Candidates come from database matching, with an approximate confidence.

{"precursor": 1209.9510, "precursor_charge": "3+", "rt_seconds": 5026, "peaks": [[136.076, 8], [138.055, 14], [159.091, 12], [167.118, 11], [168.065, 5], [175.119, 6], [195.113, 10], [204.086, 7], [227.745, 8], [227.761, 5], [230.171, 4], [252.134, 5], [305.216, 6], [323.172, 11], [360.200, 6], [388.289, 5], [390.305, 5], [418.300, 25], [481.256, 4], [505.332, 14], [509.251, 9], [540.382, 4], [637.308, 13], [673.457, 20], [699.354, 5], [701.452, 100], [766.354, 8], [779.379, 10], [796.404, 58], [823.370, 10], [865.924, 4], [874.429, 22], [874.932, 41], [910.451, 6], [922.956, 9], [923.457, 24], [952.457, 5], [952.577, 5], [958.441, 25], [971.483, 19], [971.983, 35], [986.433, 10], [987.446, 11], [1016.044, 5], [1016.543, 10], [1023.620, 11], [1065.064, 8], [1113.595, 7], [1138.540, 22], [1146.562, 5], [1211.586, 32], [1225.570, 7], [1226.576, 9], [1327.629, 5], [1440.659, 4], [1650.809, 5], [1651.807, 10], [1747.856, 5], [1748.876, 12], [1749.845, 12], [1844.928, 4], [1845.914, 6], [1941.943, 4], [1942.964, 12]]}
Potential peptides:
1. (tmtpro)-ISPVPPGAWQEGYPPPPLNTSPMNPPNQGQR (confident, 99%)
Mods: a TMTpro tag on the N-terminus; Formula: C157[13C]7H248N42[15N]2O47S; Monoisotopic mass: 3626.8265 Da; Error: +1.3 ppm; Share of listed intensity explained: 68%; Bonds covered: 17 of 30; Protein's organism: Homo sapiens
Annotated peaks: 175.119 [y_1] | 360.200 [y_3] | 699.354 [y_6] | 796.404 [y_7] | 910.451 [y_8] | 1138.540 [y_10] | 1225.570 [y_11] | 1440.659 [y_13] | 1650.809 [y_15] | 1747.856 [y_16] | 874.429 [y_16^2] | 1844.928 [y_17] | 922.956 [y_17^2] | 1941.943 [y_18] | 971.483 [y_18^2] | 418.300 [b_1] | 505.332 [b_2] | 701.452 [b_4] | 952.577 [b_7] | 1023.620 [b_8] | 779.379 [y_7-NH3] | 865.924 [y_16-NH3^2] | 390.305 [a_1] | 673.457 [a_4] | 167.118 [internal PP-CO] | 195.113 [internal PP] | 252.134 [internal PPG] | 323.172 [internal PPGA] | 509.251 [internal PPGAW] | 637.308 [internal PPGAWQ] | 136.076 [imm(Y)] | 159.091 [imm(W)] | 305.216 [whole tag] | 874.932 [y_16^2 M+1] | 971.983 [y_18^2 M+1] | 1226.576 [y_11 M+1] | 1651.807 [y_15 M+1]

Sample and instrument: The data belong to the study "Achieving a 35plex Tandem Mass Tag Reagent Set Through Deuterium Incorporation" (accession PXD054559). Biological source: Homo sapiens. The sample: material: cells. The proteins underwent trypsin digestion. Fragmentation used: HCD.